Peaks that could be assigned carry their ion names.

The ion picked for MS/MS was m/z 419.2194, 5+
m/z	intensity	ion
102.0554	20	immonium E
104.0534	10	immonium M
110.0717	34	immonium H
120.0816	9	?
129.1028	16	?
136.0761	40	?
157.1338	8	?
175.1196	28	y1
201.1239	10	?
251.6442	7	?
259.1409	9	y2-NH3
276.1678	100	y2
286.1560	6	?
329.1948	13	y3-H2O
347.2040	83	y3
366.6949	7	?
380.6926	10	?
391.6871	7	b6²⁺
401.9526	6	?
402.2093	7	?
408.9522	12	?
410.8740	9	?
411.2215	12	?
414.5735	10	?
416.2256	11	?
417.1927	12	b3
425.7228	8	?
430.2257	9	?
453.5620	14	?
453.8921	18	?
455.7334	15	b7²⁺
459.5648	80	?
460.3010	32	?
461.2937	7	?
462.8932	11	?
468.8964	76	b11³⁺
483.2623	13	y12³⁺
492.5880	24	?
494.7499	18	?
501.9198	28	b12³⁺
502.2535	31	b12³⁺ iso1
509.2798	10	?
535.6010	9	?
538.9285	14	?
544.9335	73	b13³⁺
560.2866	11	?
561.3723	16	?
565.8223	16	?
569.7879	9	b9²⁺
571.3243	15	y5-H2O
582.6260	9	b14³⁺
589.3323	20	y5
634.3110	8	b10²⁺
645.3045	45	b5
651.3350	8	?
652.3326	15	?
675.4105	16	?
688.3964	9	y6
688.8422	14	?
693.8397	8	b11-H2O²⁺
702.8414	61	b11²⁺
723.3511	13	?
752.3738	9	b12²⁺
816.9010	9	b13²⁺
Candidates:
1. MRELDHKLDEHVELATR (very strong)
Chemical formula: C88H146N28O29S
Calculated mass: 2091.0531 Da
Share of listed intensity explained: 58%
Bonds covered: 12 of 16
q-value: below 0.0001
Protein match: Phosphoenolpyruvate synthase (DVU_1833, Q72B07)
Protein's organism: Nitratidesulfovibrio vulgaris

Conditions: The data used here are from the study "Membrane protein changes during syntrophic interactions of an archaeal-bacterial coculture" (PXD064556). The study covers Nitratidesulfovibrio vulgaris str. Hildenborough and Methanococcus maripaludis S2. Experimental condition: material: whole cells; medium: CCMA medium, anaerobic, 37 °C; time: stationary phase. Protein digestion was performed with trypsin. These are HCD spectra acquired on Orbitrap Exploris 480.